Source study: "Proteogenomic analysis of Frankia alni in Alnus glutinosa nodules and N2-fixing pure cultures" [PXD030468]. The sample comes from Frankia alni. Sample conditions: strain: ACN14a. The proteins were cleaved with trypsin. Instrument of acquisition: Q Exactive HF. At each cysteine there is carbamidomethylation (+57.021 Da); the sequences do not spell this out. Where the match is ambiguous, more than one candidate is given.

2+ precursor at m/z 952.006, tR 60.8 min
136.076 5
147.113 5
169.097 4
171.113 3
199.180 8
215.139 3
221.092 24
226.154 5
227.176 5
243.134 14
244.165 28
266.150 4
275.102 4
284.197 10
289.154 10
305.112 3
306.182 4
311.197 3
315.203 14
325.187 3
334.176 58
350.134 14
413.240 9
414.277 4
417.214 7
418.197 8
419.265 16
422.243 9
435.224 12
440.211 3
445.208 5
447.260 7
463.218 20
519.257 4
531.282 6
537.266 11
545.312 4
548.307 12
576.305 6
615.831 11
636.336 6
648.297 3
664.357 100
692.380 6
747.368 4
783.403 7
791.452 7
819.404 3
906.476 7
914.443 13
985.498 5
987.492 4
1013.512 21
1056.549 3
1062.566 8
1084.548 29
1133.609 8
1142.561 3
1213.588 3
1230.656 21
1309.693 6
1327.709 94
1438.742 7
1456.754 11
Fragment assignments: 147.113 -> y1 +K, 244.165 -> y2 +P, 315.203 -> y3 +A, 545.312 -> y5 +MV, 692.380 -> y6 +F, 791.452 -> y7 +V, 906.476 -> y8 +D, 1062.566 -> y10 +GV, 1133.609 -> y11 +A, 1230.656 -> y12 +P, 615.831 -> y12 2+, 1327.709 -> y13 +P, 664.357 -> y13 2+, 1456.754 -> y14 +E, 221.092 -> b2 +YG, 334.176 -> b3 +L, 447.260 -> b4 +I, 576.305 -> b5 +E, 226.154 -> y2-H2O, 1309.693 -> y13-H2O, 1438.742 -> y14-H2O, 306.182 -> a3, 419.265 -> a4, 548.307 -> a5, 169.097 -> internal PA, 171.113 -> internal GL, 199.180 -> internal LI-CO, 215.139 -> internal IE-CO, 227.176 -> internal LI, 243.134 -> internal IE, 266.150 -> internal PPA, 284.197 -> internal GLI, 325.187 -> internal PAGV, 413.240 -> internal GLIE, 422.243 -> internal PPAGV, 440.211 -> internal PAGVD, 537.266 -> internal PPAGVD, 136.076 -> imm(Y)
Suggested sequence: YGLIEPPAGVDVFMVAPK (prob. 99%)
Elemental formula: C90H139N19O24S
Theoretical neutral mass: 1901.9961 Da
Intensity explained: 73%
Backbone bonds with an ion: 14 of 17
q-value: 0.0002
Protein match: Ketol-acid reductoisomerase (NADP(+)) (ilvC, Q0RDI8)
Organism: Frankia alni
Precursor neutral mass: 1901.997 Da
Stretches of unproven order: Y1-G2, G9-V10, M14-V15